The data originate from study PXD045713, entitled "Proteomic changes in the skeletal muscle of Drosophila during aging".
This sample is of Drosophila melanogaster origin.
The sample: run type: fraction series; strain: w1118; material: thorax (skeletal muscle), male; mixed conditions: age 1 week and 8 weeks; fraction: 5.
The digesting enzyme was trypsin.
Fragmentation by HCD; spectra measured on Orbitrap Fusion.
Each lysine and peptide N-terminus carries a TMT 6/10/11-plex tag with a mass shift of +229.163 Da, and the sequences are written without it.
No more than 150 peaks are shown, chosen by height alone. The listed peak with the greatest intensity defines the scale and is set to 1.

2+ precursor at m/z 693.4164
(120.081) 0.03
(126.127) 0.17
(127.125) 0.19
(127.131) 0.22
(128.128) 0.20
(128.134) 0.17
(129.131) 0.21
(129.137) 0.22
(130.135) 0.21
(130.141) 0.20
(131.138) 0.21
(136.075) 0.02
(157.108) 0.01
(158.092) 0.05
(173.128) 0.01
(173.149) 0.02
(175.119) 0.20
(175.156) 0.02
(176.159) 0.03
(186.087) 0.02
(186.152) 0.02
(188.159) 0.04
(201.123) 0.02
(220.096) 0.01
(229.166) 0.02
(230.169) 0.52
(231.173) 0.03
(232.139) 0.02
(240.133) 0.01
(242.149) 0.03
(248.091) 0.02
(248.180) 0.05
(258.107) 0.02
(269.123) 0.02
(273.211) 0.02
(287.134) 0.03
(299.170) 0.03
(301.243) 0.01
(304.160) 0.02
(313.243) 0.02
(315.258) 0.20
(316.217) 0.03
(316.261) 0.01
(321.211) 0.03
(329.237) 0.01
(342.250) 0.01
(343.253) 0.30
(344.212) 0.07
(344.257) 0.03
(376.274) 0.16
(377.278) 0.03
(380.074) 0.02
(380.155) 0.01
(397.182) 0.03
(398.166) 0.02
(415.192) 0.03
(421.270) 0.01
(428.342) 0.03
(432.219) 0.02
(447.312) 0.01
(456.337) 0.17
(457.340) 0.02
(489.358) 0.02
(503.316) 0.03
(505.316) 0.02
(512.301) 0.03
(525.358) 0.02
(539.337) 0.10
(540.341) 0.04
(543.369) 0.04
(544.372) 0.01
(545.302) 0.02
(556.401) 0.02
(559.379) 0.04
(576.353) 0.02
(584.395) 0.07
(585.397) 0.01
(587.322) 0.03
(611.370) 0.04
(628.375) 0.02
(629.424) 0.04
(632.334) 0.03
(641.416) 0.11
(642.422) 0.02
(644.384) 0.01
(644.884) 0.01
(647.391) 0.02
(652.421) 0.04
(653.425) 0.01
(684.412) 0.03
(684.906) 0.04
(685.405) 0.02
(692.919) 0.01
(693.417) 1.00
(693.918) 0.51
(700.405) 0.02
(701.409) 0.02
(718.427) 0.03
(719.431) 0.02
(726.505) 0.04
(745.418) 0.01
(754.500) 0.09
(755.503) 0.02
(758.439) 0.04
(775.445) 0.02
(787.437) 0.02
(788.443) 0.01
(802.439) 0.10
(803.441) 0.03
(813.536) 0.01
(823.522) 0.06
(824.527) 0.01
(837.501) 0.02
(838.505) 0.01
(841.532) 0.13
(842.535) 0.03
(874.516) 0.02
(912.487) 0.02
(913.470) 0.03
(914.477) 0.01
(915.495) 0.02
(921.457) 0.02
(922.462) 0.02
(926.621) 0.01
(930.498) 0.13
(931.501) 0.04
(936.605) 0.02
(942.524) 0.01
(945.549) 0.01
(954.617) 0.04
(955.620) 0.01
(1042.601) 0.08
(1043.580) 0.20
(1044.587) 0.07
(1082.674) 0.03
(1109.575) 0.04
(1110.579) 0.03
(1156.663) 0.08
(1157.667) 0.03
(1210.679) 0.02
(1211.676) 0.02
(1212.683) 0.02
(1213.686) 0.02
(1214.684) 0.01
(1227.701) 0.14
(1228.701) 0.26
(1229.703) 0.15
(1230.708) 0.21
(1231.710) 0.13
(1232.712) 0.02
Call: LIQGLSLQER
Confidence in the match: almost certain, 99%
Chemical formula: C58[13C]4H109N16[15N]O18; Calculated mass: 1384.8241 Da; Precursor error: -4.2 ppm; Backbone bonds with an ion: 9 of 9; Protein match: Ran-binding protein 16 (Ranbp16, Q9GQN0); Measured neutral mass: 1384.818 Da
Marked peaks:
mz,ion
175.12,y1
304.16,y2
432.22,y3
545.30,y4
632.33,y5
745.42,y6
802.44,y7
930.50,y8
1043.58,y9
343.25,b1
456.34,b2
584.40,b3
641.42,b4
754.50,b5
841.53,b6
954.62,b7
1082.67,b8
157.11,y1-H2O
158.09,y1-NH3
287.13,y2-NH3
415.19,y3-NH3
912.49,y8-H2O
913.47,y8-NH3
823.52,b6-H2O
936.61,b7-H2O
315.26,a1
428.34,a2
556.40,a3
726.51,a5
813.54,a6
926.62,a7
684.41,precursor-H2O^2
684.91,precursor-NH3^2
693.42,precursor^2
173.13,int LS-CO
186.09,int QG
201.12,int LS
242.15,int IQ
258.11,int QE
299.17,int IQG
230.17,tag ion
126.13,reporter ion
127.13,reporter ion
127.13,reporter ion
128.13,reporter ion
128.13,reporter ion
129.13,reporter ion
129.14,reporter ion
130.14,reporter ion
130.14,reporter ion
131.14,reporter ion
231.17,tag ion isotope
316.26,a1 isotope
344.26,b1 isotope
457.34,b2 isotope
585.40,b3 isotope
642.42,b4 isotope
685.41,precursor-NH3^2 isotope
693.92,precursor^2 isotope
755.50,b5 isotope
803.44,y7 isotope
824.53,b6-H2O isotope
842.54,b6 isotope
914.48,y8-NH3 isotope
931.50,y8 isotope
955.62,b7 isotope
1044.59,y9 isotope